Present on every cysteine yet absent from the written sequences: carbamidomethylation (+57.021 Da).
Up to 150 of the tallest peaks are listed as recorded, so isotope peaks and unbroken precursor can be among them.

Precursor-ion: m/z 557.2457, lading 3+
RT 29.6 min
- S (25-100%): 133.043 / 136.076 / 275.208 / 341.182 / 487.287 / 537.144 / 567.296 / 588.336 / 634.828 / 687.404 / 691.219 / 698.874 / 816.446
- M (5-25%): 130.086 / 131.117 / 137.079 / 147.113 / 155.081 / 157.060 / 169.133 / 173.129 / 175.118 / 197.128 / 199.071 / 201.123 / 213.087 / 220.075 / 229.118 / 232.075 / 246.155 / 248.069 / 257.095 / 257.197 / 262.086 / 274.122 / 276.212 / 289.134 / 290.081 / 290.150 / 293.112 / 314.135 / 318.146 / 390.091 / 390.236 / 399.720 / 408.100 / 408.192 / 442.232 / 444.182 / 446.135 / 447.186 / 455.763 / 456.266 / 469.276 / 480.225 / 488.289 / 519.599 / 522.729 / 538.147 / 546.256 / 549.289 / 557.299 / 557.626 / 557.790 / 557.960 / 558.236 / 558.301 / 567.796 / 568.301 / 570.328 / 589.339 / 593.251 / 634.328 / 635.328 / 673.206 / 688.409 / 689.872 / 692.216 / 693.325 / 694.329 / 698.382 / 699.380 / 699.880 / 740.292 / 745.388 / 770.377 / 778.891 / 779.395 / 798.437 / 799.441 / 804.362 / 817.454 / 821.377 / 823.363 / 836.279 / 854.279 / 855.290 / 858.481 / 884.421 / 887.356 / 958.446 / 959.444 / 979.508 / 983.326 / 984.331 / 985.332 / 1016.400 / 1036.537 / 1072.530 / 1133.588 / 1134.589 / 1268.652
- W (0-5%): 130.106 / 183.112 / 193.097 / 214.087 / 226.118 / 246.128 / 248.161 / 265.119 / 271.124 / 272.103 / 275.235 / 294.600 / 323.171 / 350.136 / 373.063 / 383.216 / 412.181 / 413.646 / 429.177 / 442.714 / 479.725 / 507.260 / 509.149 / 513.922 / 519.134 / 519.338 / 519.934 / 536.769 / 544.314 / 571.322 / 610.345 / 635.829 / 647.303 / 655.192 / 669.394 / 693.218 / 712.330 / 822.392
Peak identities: [(147.11, "y_1"), (275.21, "y_2"), (390.24, "y_3"), (487.29, "y_4"), (588.34, "y_5"), (687.40, "y_6"), (816.45, "y_7"), (979.51, "y_8"), (1036.54, "y_9"), (1133.59, "y_10"), (567.30, "y_10 2+"), (248.07, "b_2"), (408.10, "b_3"), (537.14, "b_4"), (691.22, "b_6"), (854.28, "b_7"), (983.33, "b_8"), (130.09, "y_1-NH3"), (257.20, "y_2-H2O"), (469.28, "y_4-H2O"), (570.33, "y_5-H2O"), (669.39, "y_6-H2O"), (798.44, "y_7-H2O"), (399.72, "y_7-H2O 2+"), (390.09, "b_3-H2O"), (519.13, "b_4-H2O"), (673.21, "b_6-H2O"), (133.04, "a_1"), (220.08, "a_2"), (509.15, "a_4"), (155.08, "internal PG"), (173.13, "internal VT-CO"), (183.11, "internal VT-H2O"), (201.12, "internal VT"), (213.09, "internal PD"), (229.12, "internal EV"), (262.09, "internal CE-CO"), (265.12, "internal YE-CO"), (290.08, "internal CE"), (293.11, "internal YE"), (314.14, "internal TPD"), (318.15, "internal PGY"), (341.18, "internal PDK"), (350.14, "internal GYE"), (442.23, "internal TPDK"), (447.19, "internal EPGY"), (546.26, "internal PGYEV"), (647.30, "internal PGYEVT"), (136.08, "immonium Y"), (137.08, "immonium Y isotope"), (276.21, "y_2 isotope"), (488.29, "y_4 isotope"), (538.15, "b_4 isotope"), (567.80, "y_10 2+ isotope"), (568.30, "y_10 2+ 2nd isotope"), (589.34, "y_5 isotope"), (688.41, "y_6 isotope"), (692.22, "b_6 isotope"), (693.22, "b_6 2nd isotope"), (799.44, "y_7-H2O isotope"), (817.45, "y_7 isotope"), (855.29, "b_7 isotope"), (984.33, "b_8 isotope"), (985.33, "b_8 2nd isotope"), (1134.59, "y_10 isotope")]
ID: CSCEPGYEVTPDKK
ID confidence: almost certain
Formula: C69H108N18O26S2 | Calculated monoisotopic mass: 1668.7124 Da | Share of listed intensity explained: 60% | Precursor neutral mass: 1668.715 Da
Probably co-isolated: ICKPVLHQGEVCTK [z=3] - y_2 248.16, b_2 274.12, y_3 408.19, y_4 507.26, y_6 693.33, y_7 821.38, y_8 958.45

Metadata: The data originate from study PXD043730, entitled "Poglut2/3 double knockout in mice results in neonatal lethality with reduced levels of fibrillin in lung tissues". This one is from Mus musculus. Enzyme used for proteolysis: trypsin. MS/MS on Q Exactive, fragmentation by HCD.